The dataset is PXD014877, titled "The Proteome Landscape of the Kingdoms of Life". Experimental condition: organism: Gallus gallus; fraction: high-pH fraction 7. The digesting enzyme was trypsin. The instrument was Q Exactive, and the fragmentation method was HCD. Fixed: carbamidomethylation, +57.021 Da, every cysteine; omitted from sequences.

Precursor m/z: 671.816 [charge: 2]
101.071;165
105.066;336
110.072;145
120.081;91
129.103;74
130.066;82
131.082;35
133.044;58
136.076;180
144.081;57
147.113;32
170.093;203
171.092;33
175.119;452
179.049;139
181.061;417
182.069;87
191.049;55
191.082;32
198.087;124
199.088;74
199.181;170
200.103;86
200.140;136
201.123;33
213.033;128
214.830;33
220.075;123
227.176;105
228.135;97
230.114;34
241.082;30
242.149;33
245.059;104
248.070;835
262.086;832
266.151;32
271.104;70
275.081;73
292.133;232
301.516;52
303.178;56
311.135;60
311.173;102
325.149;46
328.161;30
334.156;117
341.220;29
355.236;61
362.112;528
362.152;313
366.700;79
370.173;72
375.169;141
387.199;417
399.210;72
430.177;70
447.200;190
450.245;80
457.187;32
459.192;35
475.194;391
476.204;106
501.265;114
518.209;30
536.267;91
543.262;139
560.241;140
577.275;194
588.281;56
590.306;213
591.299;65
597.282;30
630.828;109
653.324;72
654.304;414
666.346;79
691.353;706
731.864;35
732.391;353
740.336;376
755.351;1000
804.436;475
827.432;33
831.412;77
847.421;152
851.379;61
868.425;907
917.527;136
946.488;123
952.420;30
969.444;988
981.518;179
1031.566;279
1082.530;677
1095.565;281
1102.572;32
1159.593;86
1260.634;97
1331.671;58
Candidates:
1. SCNLITGM[Oxidation]FQR (very high)
Modifications: oxidation on M8
Calculated monoisotopic mass: 1341.6169 Da
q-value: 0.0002
Observed mass: 1341.617 Da
Order not shown by the fragments: S1-C2
Explained peaks:
y1: 175.12
y2: 303.18
y3: 450.25
y4: 597.28
y5: 654.30
y6: 755.35
y8: 981.52
y9: 1095.57
b2: 248.07
b3: 362.11
b4: 475.19
b5: 588.28
y5-CH4SO: 590.31
y6-CH4SO: 691.35
y7-CH4SO: 804.44
y8-CH4SO: 917.53
y9-CH4SO: 1031.57
b4-H2O: 457.19
a2: 220.08
a4: 447.20
internal-NLI: 341.22
Imm-Q: 101.07
Imm-F: 120.08
Imm-C(cam): 133.04